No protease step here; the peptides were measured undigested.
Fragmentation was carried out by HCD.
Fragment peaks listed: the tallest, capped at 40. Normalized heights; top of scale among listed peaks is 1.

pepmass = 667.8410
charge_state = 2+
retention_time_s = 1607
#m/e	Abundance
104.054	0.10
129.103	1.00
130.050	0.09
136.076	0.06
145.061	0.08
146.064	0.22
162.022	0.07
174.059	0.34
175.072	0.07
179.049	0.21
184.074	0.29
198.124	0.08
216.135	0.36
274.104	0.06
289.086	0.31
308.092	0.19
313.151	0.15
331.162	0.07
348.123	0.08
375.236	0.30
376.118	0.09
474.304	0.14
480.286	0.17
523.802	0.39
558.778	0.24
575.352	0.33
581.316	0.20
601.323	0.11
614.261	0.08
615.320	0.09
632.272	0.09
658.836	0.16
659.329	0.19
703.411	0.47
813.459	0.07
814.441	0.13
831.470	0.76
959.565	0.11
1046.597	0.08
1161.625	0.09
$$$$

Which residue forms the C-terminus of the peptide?
The residue is serine (S).

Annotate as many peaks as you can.
  831.47 y7+
  703.41 y6+
  523.80 y9++
  216.14 int SK
  174.06 b1+
  575.35 y5+
  289.09 b2+
  375.24 y3+
  558.78 b9++
  146.06 a1+
  581.32 y10++
  659.33 precursor-NH3++
  480.29 y8++
  658.84 precursor-H2O++
  313.15 int DSK-H2O
  474.30 y4+
  814.44 y7-NH3+
  959.57 y8+
  104.05 imm M
  632.27 b5+
  376.12 b3+
  1161.63 y10+
  615.32 b10++
  614.26 b5-H2O+
  348.12 a3+
  198.12 int SK-H2O
  1046.60 y9+
  813.46 y7-H2O+
  331.16 int DSK

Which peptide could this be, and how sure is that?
{"(ac)-MDSKQQTVRLS": "99%"}

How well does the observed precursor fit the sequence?
Theoretical m/z 667.8403; mass error +1.1 ppm.

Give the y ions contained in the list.
y3, y4, y5, y6, y7, y8, y9 and y10.

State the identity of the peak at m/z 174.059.
Ion b1+ is the peak at m/z 174.059: the first residue (M), charge 1+.

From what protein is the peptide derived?
Estradiol 17 beta-dehydrogenase 5 (Akr1c6, P70694), residues 1 to 11.